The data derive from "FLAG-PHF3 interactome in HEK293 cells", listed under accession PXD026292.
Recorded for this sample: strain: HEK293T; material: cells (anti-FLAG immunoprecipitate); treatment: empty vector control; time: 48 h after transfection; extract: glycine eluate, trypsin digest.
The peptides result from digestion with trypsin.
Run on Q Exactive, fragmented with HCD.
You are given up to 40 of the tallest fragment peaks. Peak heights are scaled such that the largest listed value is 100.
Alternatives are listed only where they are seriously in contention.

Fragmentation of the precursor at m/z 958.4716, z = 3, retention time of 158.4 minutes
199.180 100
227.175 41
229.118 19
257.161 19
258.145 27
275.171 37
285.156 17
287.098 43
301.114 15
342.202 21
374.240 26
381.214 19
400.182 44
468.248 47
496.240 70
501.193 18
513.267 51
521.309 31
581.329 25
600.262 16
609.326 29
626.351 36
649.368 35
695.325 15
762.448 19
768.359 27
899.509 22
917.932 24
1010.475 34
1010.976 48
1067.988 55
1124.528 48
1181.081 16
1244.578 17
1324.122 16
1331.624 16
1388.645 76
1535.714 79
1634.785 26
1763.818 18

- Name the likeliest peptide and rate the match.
  #1 LLDGNLLDGQAEVFGSDDDHIQFVQK (confident)

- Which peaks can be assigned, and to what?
  199.180: a_2, 227.175: b_2, 229.118: internal LD, 257.161: y_2-H2O, 258.145: y_2-NH3, 275.171: y_2, 285.156: internal GNL, 287.098: internal DGN, 301.114: internal DGQ, 342.202: b_3, 374.240: y_3, 381.214: b_4-H2O, 400.182: internal LDGN, 496.240: b_5-NH3, 513.267: b_5, 521.309: y_4, 609.326: b_6-NH3, 626.351: b_6, 649.368: y_5, 762.448: y_6, 768.359: y_13(2+), 899.509: y_7, 917.932: y_16(2+), 1010.475: y_18(2+), 1010.976: y_18(2+) iso1, 1067.988: y_19(2+), 1124.528: y_20(2+), 1181.081: y_21(2+), 1324.122: y_24(2+), 1331.624: y_11, 1388.645: y_12, 1535.714: y_13, 1634.785: y_14, 1763.818: y_15